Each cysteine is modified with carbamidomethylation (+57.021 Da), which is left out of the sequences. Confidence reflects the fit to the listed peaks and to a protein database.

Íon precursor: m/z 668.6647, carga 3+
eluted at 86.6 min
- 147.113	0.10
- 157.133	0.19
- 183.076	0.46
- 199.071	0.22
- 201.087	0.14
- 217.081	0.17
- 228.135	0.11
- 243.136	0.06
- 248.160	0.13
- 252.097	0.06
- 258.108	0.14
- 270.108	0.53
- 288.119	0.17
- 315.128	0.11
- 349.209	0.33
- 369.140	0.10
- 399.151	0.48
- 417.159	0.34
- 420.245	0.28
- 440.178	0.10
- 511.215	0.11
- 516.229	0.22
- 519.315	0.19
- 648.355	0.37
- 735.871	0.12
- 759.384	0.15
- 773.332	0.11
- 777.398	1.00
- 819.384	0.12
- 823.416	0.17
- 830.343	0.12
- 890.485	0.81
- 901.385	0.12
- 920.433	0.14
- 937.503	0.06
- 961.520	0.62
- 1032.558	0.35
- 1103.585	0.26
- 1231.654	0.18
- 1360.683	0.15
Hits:
#1 (ac)-SASEVQEGAAAALEEVATTK (99%)
Precursor mass error: +1.4 ppm
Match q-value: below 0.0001
Protein: GTPase-activating protein GYP5 (SMACR_06265, A0A8S8ZK03)
Species: Sordaria macrospora
Ions assigned:
147.113 y1
183.076 b2-H2O
199.071 internal SE-H2O
201.087 b2
217.081 internal SE
228.135 internal VQ
243.136 internal LE
248.160 y2
258.108 internal QE
270.108 b3-H2O
288.119 b3
315.128 internal QEG
349.209 y3
399.151 b4-H2O
417.159 b4
420.245 y4
516.229 b5
519.315 y5
648.355 y6
735.871 y15-H2O++
759.384 y7-H2O
773.332 b7
777.398 y7
830.343 b8
890.485 y8
901.385 b9
961.520 y9
1032.558 y10
1103.585 y11
1231.654 y13
1360.683 y14

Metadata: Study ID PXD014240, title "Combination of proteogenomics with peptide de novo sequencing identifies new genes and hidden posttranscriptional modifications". The sample was prepared from Sordaria macrospora. Recorded for this sample: strain: R19027 (wild type); genotype: wild type; genome: PRJNA391581; material: mycelium; time: 7 days; medium: BMM liquid medium; method: trypsin digestion, pH 8. For digestion, trypsin was used.